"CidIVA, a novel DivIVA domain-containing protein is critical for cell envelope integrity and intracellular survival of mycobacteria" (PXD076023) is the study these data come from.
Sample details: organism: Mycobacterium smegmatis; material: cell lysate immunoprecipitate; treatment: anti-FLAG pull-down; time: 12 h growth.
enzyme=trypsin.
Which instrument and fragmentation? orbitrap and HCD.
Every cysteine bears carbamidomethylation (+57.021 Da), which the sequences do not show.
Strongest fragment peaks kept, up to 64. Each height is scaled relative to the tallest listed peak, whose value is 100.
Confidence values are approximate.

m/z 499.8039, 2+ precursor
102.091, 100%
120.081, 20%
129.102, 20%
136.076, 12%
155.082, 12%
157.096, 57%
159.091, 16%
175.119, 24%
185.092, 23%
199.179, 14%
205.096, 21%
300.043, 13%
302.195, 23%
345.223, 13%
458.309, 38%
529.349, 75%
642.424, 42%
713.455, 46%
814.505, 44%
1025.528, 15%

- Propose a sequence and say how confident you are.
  {"SPTALAIAVR": "99%"}

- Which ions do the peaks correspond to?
  175.119 -> y1, 345.223 -> y3, 458.309 -> y4, 529.349 -> y5, 642.424 -> y6, 713.455 -> y7, 814.505 -> y8, 185.092 -> b2, 157.096 -> a2

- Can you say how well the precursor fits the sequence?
  Against the calculated m/z of 499.8033, the error is +1.2 ppm.

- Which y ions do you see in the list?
  y1, y3, y4, y5, y6, y7 and y8.

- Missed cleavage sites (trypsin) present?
  Zero.